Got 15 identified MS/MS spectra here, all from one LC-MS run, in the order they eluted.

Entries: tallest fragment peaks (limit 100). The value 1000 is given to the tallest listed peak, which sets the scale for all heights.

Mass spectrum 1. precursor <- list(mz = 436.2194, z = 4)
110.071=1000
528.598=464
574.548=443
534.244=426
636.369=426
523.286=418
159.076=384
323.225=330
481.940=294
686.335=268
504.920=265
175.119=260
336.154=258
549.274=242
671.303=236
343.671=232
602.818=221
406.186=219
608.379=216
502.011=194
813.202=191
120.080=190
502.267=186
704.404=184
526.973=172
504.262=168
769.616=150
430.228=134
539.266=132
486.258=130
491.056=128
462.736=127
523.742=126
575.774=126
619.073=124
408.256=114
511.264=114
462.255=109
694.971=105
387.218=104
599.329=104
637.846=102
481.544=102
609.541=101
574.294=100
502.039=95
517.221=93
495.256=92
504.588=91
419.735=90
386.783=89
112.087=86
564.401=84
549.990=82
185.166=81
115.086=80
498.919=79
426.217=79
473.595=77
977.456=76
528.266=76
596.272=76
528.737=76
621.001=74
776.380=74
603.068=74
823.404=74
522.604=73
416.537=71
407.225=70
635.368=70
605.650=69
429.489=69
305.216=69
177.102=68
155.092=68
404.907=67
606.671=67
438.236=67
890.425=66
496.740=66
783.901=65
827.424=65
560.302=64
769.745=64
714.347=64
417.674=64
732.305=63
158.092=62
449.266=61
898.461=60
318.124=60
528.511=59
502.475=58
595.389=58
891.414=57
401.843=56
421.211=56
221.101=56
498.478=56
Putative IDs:
1. [TMTpro]-SAAGSSSGFHSWTR [strong]
Mods: a TMTpro tag on the N-terminus
Chemical formula: C69[13C]7H113N21[15N]2O24
Precursor mass error: -1.1 ppm
Matched intensity: 19%
Precursor neutral mass: 1740.848 Da
Order not shown by the fragments: S1-S6, G8-F9, S11-T13
Matched peaks:
110.07  Imm-H
112.09  Imm-R-NH3
120.08  Imm-F
158.09  y1-NH3
175.12  y1
305.22  tag ion
343.67  y5++
523.74  y9-H2O++
549.27  y4
686.34  y5
890.43  y7
977.46  y8

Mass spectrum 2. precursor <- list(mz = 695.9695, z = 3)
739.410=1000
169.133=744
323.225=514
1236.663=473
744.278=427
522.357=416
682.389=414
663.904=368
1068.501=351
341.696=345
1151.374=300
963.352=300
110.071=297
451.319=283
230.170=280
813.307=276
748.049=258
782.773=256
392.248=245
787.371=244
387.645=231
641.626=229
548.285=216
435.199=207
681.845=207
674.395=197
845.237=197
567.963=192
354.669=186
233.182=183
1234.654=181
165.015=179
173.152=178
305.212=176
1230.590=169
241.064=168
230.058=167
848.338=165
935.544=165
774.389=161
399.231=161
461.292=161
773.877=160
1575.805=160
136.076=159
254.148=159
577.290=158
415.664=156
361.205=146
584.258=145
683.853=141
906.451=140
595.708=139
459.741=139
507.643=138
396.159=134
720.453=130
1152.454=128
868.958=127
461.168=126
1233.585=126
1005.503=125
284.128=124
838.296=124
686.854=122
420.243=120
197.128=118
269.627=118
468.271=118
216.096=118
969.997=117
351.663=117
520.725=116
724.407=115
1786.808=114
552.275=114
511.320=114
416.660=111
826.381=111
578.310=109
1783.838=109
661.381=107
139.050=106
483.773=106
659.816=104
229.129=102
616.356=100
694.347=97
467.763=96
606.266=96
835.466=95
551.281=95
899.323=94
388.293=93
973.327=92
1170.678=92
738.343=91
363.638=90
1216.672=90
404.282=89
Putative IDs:
1. [TMTpro]-SC[Carbamidomethyl]C[Carbamidomethyl]SC[Carbamidomethyl]C[Carbamidomethyl]PMGC[Carbamidomethyl]AK[TMTpro] [very strong]
Mods: a TMTpro tag on the N-terminus, carbamidomethylation on C2, carbamidomethylation on C3, carbamidomethylation on C5, carbamidomethylation on C6, carbamidomethylation on C10 and a TMTpro tag on K12
Chemical formula: C68[13C]14H138N20[15N]4O26S6
Precursor mass error: -1.1 ppm
Matched intensity: 16%
Precursor neutral mass: 2084.887 Da
Order not shown by the fragments: C3-M8
Matched peaks:
305.21  tag ion
341.70  y3++
392.25  b1
451.32  y1
522.36  y2
552.28  b2
682.39  y3
739.41  y4

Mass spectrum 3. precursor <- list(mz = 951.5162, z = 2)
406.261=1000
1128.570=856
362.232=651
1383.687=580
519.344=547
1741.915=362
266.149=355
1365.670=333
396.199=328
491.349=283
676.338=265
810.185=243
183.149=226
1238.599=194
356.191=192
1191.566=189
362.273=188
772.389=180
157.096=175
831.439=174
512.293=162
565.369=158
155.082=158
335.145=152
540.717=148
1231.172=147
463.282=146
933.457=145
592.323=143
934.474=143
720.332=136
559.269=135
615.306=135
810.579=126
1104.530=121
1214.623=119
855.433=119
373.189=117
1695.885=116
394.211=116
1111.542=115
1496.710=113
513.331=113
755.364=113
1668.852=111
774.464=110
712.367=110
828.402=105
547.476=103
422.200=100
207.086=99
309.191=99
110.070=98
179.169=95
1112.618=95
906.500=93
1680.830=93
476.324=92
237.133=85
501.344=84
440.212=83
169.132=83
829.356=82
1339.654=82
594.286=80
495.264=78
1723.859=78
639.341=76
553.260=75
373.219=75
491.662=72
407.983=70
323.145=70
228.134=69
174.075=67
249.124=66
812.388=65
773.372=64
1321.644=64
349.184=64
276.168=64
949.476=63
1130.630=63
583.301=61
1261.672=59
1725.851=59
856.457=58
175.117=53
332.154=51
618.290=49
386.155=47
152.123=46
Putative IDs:
1. [TMTpro]-TLPGTPGTTPPAASSSR [strong]
Mods: a TMTpro tag on the N-terminus
Chemical formula: C75[13C]7H137N21[15N]2O28
Precursor mass error: -0.0 ppm
Matched intensity: 36%
Precursor neutral mass: 1901.018 Da
Order not shown by the fragments: P3-G4, P6-T9, P10-S14
Matched peaks:
175.12  y1
266.15  int PPA
332.15  y3-NH3
349.18  y3
406.26  b1
491.35  a2
519.34  b2
615.31  y13++
755.36  y8-NH3
772.39  y8
774.46  b5
855.43  y9-H2O
1111.54  y12-NH3
1112.62  b9-H2O
1128.57  y12
1130.63  b9
1365.67  y15-H2O
1383.69  y15

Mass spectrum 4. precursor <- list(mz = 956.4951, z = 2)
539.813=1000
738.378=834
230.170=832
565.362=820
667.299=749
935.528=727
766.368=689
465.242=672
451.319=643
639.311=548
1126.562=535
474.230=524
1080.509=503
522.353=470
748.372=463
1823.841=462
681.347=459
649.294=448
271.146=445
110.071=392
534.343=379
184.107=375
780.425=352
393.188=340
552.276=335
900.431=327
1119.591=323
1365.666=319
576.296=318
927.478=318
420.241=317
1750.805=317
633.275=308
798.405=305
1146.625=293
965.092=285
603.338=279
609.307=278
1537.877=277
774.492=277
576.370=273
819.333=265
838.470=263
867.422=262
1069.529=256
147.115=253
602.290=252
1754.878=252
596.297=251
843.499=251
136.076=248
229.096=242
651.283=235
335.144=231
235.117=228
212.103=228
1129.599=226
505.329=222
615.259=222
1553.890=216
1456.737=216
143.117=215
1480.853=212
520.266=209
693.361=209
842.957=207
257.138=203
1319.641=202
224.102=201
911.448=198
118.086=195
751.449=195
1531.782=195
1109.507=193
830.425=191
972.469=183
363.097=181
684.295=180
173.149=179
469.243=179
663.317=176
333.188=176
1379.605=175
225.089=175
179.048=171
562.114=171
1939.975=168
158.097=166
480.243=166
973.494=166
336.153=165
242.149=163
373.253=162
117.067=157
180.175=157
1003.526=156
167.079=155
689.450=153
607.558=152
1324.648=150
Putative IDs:
1. [TMTpro]-DC[Carbamidomethyl]SVPNPSWNK[TMTpro] [very strong]
Mods: a TMTpro tag on the N-terminus, carbamidomethylation on C2 and a TMTpro tag on K11
Chemical formula: C71[13C]14H132N18[15N]4O25S
Precursor mass error: -2.6 ppm
Matched intensity: 25%
Precursor neutral mass: 1910.976 Da
Order not shown by the fragments: C2-S3, P5-N6
Matched peaks:
420.24  b1
451.32  y1
552.28  a2
565.36  y2
639.31  a3
649.29  b3-H2O
667.30  b3
738.38  y10-NH3++
748.37  b4-H2O
751.45  y3
766.37  b4
838.47  y4
935.53  y5
1129.60  y7-NH3
1146.63  y7

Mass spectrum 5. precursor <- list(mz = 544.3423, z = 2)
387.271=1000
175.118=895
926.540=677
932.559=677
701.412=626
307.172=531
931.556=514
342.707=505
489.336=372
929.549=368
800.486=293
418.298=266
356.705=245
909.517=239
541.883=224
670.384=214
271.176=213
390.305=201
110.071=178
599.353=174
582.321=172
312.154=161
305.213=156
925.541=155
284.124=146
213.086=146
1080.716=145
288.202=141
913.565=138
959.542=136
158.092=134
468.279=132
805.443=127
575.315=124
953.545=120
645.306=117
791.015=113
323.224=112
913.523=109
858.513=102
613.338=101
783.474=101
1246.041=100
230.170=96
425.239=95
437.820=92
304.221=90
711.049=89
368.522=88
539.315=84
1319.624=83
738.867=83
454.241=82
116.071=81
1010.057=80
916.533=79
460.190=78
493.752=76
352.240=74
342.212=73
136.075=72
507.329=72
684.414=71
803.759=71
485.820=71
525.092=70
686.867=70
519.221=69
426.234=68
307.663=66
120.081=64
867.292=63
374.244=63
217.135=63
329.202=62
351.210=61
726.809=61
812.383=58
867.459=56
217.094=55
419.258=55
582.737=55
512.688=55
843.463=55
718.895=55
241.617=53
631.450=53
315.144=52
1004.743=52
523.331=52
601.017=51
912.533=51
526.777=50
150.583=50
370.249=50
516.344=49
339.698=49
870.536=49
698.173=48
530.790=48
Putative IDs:
1. [TMTpro]-IAPDVLR [strong]
Mods: a TMTpro tag on the N-terminus
Chemical formula: C43[13C]7H87N11[15N]2O13
Precursor mass error: -2.0 ppm
Matched intensity: 36%
Precursor neutral mass: 1086.670 Da
Order not shown by the fragments: P3-D4
Matched peaks:
158.09  y1-NH3
175.12  y1
271.18  y2-NH3
284.12  int APD
288.20  y2
305.21  tag ion
312.15  int PDV
370.25  y3-NH3
387.27  y3
390.31  a1
418.30  b1
425.24  int PDVL
489.34  b2
582.32  y5-NH3
599.35  y5
670.38  y6
701.41  b4
800.49  b5
913.57  b6

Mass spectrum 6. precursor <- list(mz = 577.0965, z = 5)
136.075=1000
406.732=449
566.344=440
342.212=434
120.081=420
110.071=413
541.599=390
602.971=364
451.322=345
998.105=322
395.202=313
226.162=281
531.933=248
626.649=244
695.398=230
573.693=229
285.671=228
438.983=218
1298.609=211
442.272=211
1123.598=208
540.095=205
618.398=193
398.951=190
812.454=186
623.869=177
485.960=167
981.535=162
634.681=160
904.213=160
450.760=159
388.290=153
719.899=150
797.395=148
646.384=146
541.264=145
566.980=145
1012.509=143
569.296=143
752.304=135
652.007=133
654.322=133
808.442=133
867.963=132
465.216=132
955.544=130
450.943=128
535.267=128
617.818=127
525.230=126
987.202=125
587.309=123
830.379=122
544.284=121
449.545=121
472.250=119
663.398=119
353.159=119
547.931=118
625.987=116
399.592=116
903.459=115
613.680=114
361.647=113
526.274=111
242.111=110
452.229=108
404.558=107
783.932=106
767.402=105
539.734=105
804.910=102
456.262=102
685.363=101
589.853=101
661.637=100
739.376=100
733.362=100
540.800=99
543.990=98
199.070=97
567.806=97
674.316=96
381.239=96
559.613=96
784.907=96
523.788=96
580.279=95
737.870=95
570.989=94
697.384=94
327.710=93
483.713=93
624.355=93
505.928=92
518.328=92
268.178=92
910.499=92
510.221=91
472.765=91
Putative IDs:
1. [TMTpro]-HQLEMPGHYSHLAAFYEDK[TMTpro] [very strong]
Mods: a TMTpro tag on the N-terminus and a TMTpro tag on K19
Chemical formula: C119[13C]14H195N29[15N]4O36S
Precursor mass error: -1.8 ppm
Matched intensity: 33%
Precursor neutral mass: 2880.446 Da
Order not shown by the fragments: P6-H8, Y9-H11, L12-A13, A14-F15
Matched peaks:
110.07  Imm-H
120.08  Imm-F
136.08  Imm-Y
226.16  y1++
285.67  b2++
342.21  b3++
406.73  b4++
442.27  b1
451.32  y1
472.25  b5++
541.26  b11+++
566.34  y2
573.69  precursor-NH3^5
617.82  b8++
695.40  y3
812.45  b4
903.46  b13++
1012.51  b15++

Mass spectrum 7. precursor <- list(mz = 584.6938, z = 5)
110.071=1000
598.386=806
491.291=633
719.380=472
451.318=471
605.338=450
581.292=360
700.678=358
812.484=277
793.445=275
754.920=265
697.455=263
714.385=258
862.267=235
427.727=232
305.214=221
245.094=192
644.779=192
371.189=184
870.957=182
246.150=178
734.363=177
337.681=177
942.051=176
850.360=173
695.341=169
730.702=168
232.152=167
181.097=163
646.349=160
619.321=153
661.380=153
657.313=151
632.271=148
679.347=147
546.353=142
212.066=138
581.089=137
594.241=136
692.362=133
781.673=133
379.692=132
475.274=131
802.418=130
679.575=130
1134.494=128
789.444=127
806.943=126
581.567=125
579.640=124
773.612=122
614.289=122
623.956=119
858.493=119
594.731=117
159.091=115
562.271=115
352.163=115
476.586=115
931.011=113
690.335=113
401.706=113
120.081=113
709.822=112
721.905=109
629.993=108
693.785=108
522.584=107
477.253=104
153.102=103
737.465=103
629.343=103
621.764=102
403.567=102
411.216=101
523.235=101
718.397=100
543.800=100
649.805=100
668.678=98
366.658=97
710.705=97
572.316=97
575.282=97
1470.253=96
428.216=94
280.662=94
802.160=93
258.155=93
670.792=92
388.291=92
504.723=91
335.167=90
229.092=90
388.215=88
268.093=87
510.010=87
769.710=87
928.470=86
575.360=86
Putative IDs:
1. [TMTpro]-WNNTPM[Oxidation]DEALHFGHHDVFK[TMTpro] [very strong]
Mods: a TMTpro tag on the N-terminus, oxidation on M6 and a TMTpro tag on K19
Chemical formula: C120[13C]14H193N31[15N]4O36S
Precursor mass error: -3.2 ppm
Matched intensity: 44%
Precursor neutral mass: 2918.433 Da
Order not shown by the fragments: P5-M6, E8-L10, H11-F12
Matched peaks:
110.07  Imm-H
120.08  Imm-F
159.09  Imm-W
229.09  int NN
245.09  int PM[Oxidation]
305.21  tag ion
352.16  int HDV
451.32  y1
475.27  y5++
476.59  y9+++
491.29  b1
543.80  y6++
572.32  y7++
581.09  precursor-H2O^5
581.29  precursor-NH3^5
598.39  y2
605.34  b2
619.32  y13+++
697.46  y3
700.68  y15+++
714.39  y9++
719.38  b3
734.36  y16+++
802.42  b4-H2O
812.48  y4
870.96  y12++
928.47  y13++

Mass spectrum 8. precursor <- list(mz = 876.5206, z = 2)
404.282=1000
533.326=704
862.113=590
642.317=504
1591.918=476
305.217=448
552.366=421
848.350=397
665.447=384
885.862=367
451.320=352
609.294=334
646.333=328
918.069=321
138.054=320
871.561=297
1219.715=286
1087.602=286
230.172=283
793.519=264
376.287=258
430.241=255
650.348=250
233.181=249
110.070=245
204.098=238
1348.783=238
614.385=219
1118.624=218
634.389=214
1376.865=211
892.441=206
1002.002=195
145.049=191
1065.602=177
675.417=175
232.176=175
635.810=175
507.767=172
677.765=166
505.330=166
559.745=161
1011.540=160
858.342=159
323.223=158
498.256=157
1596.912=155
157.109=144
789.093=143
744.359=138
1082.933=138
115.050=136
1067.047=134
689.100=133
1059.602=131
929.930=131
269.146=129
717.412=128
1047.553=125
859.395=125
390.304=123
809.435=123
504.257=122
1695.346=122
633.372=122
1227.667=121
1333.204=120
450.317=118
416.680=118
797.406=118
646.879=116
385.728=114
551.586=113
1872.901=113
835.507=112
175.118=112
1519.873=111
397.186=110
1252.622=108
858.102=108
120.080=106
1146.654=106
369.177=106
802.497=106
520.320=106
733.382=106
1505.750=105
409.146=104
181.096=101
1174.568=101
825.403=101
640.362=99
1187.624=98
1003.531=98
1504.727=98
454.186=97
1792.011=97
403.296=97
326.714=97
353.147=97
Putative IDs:
1. [TMTpro]-VEPSLEGALTK[TMTpro] [very strong]
Mods: a TMTpro tag on the N-terminus and a TMTpro tag on K11
Chemical formula: C66[13C]14H136N14[15N]4O24
Precursor mass error: -3.4 ppm
Matched intensity: 26%
Precursor neutral mass: 1751.027 Da
Order not shown by the fragments: P3-S4, L5-E6, G7-A8
Matched peaks:
305.22  tag ion
376.29  a1
404.28  b1
451.32  y1
505.33  a2
533.33  b2
552.37  y2
665.45  y3
717.41  b4
793.52  y5
1059.60  a8
1087.60  b8
1219.72  y9
1348.78  y10

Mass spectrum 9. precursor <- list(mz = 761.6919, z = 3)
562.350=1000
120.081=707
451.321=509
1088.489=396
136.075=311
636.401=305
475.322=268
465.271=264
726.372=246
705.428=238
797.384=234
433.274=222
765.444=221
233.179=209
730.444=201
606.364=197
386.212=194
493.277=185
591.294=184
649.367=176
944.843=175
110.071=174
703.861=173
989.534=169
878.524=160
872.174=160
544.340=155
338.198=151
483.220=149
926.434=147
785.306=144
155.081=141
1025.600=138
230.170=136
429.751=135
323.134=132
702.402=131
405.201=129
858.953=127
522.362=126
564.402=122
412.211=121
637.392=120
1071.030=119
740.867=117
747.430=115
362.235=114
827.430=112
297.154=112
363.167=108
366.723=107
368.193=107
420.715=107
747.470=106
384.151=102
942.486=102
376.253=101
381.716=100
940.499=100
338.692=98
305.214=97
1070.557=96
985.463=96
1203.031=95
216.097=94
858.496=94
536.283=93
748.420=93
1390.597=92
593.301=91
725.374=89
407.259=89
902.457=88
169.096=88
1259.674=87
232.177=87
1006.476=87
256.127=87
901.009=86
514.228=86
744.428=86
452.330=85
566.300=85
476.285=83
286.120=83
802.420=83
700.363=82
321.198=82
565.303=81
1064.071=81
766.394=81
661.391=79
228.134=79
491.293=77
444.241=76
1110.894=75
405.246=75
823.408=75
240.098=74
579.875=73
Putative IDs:
1. [TMTpro]-GMLC[Carbamidomethyl]GFGAVC[Carbamidomethyl]EPNAEGPGR [strong]
Mods: a TMTpro tag on the N-terminus, carbamidomethylation on C4 and carbamidomethylation on C10
Chemical formula: C89[13C]7H152N26[15N]2O30S3
Precursor mass error: -1.2 ppm
Matched intensity: 14%
Precursor neutral mass: 2282.054 Da
Order not shown by the fragments: F6-C10, P12-E15, G16-R19
Matched peaks:
120.08  Imm-F
305.21  tag ion
362.24  b1
386.21  y4
493.28  b2
606.36  b3
766.39  b4
797.38  y8
823.41  b5
926.43  y9

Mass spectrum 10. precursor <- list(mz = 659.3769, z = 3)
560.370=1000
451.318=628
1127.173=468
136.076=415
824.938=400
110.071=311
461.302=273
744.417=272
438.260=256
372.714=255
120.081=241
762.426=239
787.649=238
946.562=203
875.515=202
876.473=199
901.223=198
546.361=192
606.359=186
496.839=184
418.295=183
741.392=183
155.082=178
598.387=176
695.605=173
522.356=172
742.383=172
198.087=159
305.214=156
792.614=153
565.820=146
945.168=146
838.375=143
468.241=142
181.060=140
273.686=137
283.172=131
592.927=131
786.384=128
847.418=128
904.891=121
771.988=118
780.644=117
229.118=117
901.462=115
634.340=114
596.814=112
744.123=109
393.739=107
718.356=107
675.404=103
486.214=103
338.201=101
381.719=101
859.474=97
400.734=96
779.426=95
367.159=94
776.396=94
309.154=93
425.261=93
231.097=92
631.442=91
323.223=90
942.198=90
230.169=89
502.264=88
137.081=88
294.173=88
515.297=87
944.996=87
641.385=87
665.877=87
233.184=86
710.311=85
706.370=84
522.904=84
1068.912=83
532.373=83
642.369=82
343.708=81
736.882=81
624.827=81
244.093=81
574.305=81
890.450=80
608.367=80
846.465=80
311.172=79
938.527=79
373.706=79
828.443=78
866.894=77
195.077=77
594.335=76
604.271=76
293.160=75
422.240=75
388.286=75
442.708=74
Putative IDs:
1. [TMTpro]-LQESLATTETFK[TMTpro] [very strong]
Mods: a TMTpro tag on the N-terminus and a TMTpro tag on K12
Chemical formula: C76[13C]14H148N16[15N]4O28
Precursor mass error: -1.7 ppm
Matched intensity: 18%
Precursor neutral mass: 1975.109 Da
Order not shown by the fragments: T7-T10
Matched peaks:
120.08  Imm-F
305.21  tag ion
418.30  b1
451.32  y1
546.36  b2
598.39  y2
642.37  y9-H2O++
675.40  b3
744.42  b4-H2O
762.43  b4
875.52  b5
946.56  b6

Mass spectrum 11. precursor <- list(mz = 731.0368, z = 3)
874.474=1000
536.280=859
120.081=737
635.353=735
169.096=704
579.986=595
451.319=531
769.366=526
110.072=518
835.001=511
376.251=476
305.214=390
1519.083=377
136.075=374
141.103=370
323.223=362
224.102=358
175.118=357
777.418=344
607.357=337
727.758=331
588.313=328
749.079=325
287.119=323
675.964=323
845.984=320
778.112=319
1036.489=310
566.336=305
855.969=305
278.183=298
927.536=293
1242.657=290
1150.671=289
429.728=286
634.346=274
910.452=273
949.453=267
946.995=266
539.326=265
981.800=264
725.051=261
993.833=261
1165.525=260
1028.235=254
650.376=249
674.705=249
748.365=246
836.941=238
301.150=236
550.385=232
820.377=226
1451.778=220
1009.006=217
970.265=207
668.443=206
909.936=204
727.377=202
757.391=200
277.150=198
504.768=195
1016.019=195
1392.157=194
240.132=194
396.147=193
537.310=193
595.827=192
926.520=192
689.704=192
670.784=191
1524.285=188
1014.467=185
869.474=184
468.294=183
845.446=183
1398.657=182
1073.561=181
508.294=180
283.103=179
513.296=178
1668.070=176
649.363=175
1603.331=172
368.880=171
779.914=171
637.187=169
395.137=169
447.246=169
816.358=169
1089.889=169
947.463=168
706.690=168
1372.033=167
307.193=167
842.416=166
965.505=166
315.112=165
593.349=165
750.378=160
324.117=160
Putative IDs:
1. [TMTpro]-AC[Carbamidomethyl]VPGC[Carbamidomethyl]PAAEPSPASFLR [strong]
Mods: a TMTpro tag on the N-terminus, carbamidomethylation on C2 and carbamidomethylation on C6
Chemical formula: C89[13C]7H152N24[15N]2O28S2
Precursor mass error: -0.0 ppm
Matched intensity: 23%
Precursor neutral mass: 2190.089 Da
Order not shown by the fragments: P4-C6, P7-E10, S12-P13, A14-L17
Matched peaks:
120.08  Imm-F
175.12  y1
240.13  int PAA
305.21  tag ion
315.11  int PGC[Carbamidomethyl]
376.25  b1
508.29  a2
536.28  b2
593.35  y5
607.36  a3
635.35  b3
777.42  y7
874.47  y8
949.45  b6
1242.66  y12

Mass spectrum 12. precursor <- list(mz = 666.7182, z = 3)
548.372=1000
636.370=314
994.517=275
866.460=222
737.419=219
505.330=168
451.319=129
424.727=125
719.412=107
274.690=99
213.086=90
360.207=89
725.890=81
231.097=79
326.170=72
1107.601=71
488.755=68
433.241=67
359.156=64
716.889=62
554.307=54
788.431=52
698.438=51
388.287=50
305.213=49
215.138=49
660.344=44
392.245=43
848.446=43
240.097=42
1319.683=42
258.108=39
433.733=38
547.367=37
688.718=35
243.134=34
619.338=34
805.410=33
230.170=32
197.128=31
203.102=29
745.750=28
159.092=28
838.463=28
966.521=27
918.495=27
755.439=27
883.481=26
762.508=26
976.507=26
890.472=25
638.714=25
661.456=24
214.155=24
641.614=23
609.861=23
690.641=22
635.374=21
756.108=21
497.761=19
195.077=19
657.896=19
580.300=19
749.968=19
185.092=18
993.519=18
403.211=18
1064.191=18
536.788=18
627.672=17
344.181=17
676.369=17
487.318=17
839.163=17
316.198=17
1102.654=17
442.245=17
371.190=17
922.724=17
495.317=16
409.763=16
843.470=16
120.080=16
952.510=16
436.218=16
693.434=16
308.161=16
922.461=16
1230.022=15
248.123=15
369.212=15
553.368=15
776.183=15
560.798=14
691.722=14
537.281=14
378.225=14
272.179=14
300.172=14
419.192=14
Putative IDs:
1. [TMTpro]-SIMTEQLETIPK[TMTpro] [very strong]
Mods: a TMTpro tag on the N-terminus and a TMTpro tag on K12
Chemical formula: C76[13C]14H154N16[15N]4O27S
Precursor mass error: -1.8 ppm
Matched intensity: 65%
Precursor neutral mass: 1997.133 Da
Order not shown by the fragments: none
Matched peaks:
197.13  int TI-H2O
203.10  int TE-CO
213.09  int TE-H2O
215.14  int TI
231.10  int TE
240.10  int EQ-H2O
243.13  int LE
258.11  int EQ
274.69  y2++
305.21  tag ion
326.17  int LET-H2O
344.18  int LET
359.16  int TEQ
371.19  int EQL
392.25  b1
451.32  y1
487.32  b2-H2O
505.33  b2
548.37  y2
636.37  b3
661.46  y3
719.41  b4-H2O
737.42  b4
762.51  y4
838.46  a5
848.45  b5-H2O
866.46  b5
966.52  a6
976.51  b6-H2O
994.52  b6
1107.60  b7
1319.68  b9-H2O

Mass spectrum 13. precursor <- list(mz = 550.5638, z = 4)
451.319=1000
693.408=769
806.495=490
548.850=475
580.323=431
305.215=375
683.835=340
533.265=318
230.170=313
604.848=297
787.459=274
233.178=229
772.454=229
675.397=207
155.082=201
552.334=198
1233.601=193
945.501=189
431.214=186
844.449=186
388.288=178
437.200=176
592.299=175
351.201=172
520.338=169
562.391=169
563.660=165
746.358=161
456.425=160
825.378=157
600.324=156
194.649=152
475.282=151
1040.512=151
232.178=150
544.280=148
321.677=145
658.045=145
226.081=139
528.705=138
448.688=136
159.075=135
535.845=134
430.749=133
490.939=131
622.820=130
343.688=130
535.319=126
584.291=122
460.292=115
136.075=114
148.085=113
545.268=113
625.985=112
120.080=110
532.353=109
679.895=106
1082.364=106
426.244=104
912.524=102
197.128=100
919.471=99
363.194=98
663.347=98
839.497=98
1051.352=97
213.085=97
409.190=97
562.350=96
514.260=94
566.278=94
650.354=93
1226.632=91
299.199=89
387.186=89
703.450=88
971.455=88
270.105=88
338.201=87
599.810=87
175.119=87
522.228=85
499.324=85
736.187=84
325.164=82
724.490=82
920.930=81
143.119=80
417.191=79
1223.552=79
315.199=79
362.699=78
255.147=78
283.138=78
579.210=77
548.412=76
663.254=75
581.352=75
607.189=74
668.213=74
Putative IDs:
1. [TMTpro]-TSSLLILTENENEK[TMTpro] [strong]
Mods: a TMTpro tag on the N-terminus and a TMTpro tag on K14
Chemical formula: C83[13C]14H165N19[15N]4O33
Precursor mass error: -1.4 ppm
Matched intensity: 25%
Precursor neutral mass: 2198.226 Da
Order not shown by the fragments: T1-S3, T8-E13
Matched peaks:
305.22  tag ion
451.32  y1
475.28  b2-H2O
552.33  a3
562.35  y2-H2O
580.32  b3
584.29  y7++
675.40  b4-H2O
693.41  b4
806.50  b5
919.47  y5-H2O

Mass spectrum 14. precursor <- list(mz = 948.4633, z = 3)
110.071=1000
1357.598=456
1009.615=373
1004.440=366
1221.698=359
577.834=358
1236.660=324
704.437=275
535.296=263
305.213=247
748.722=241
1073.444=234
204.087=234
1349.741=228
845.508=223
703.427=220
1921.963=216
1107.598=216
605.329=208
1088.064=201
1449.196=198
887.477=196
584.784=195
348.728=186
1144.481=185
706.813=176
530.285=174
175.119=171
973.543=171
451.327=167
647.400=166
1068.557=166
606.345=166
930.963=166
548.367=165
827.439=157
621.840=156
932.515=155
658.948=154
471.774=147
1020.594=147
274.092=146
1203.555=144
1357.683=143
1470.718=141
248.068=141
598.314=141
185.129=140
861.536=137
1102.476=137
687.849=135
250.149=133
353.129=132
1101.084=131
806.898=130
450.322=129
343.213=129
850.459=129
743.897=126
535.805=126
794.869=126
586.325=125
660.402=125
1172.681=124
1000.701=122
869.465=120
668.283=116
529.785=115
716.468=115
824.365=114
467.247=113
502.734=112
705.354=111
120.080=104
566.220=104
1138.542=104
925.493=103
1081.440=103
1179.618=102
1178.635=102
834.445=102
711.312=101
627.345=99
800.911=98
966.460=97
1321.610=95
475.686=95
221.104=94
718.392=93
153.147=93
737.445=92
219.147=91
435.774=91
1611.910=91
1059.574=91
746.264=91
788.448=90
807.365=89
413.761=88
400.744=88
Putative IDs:
1. [TMTpro]-QVAIEFDEHINVAFSC[Carbamidomethyl]VSASC[Carbamidomethyl]R [strong]
Mods: a TMTpro tag on the N-terminus, carbamidomethylation on C16 and carbamidomethylation on C21
Chemical formula: C116[13C]7H192N32[15N]2O39S2
Precursor mass error: -0.8 ppm
Matched intensity: 22%
Precursor neutral mass: 2842.368 Da
Order not shown by the fragments: Q1-I4, F6-D7, H9-I10, F14-C21
Matched peaks:
110.07  Imm-H
120.08  Imm-F
175.12  y1
305.21  tag ion
716.47  b4
743.90  b10++
800.91  b11++
845.51  b5
850.46  b12++
1073.44  y9
1107.60  b7
1144.48  y10
1236.66  b8
1357.60  y12

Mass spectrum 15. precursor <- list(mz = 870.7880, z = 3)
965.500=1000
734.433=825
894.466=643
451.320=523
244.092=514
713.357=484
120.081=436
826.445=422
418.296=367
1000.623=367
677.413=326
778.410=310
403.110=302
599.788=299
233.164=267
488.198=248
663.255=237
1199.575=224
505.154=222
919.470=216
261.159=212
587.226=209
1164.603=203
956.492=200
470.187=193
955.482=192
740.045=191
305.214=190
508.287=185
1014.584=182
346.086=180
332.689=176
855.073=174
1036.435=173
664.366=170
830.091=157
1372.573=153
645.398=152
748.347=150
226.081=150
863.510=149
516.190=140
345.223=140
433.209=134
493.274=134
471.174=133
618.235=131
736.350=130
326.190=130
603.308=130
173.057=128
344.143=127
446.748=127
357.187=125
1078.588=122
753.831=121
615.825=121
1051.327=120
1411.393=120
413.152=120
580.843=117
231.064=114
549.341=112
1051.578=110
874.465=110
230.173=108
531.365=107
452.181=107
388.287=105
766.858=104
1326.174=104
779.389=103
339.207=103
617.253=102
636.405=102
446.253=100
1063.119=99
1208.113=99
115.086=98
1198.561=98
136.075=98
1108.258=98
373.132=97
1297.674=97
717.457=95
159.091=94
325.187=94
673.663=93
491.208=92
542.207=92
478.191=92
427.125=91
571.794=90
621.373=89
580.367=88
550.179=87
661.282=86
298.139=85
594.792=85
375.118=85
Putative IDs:
1. [TMTpro]-LMDNIDQAQLDWELIYIGR [very strong]
Mods: a TMTpro tag on the N-terminus
Chemical formula: C111[13C]7H185N27[15N]2O35S
Precursor mass error: -2.4 ppm
Matched intensity: 18%
Precursor neutral mass: 2609.342 Da
Order not shown by the fragments: I5-L10, D11-W12, E13-L14, I17-R19
Matched peaks:
136.08  Imm-Y
159.09  Imm-W
305.21  tag ion
345.22  y3
418.30  b1
508.29  y4
549.34  b2
621.37  y5
664.37  b3
778.41  b4
863.51  y7
874.47  b5-NH3
965.50  y16-NH3++
1164.60  y9

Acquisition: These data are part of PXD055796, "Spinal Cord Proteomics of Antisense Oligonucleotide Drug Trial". The sample was taken from Homo sapiens. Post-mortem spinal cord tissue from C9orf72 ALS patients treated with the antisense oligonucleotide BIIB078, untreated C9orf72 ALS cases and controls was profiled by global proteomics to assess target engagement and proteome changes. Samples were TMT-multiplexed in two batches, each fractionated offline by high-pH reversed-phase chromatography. Sample conditions: run type: fraction series; material: spinal cord tissue; extract: high-pH reversed-phase peptide fraction; fraction: 86. The proteins had been digested by trypsin. These are HCD spectra acquired on Orbitrap Astral.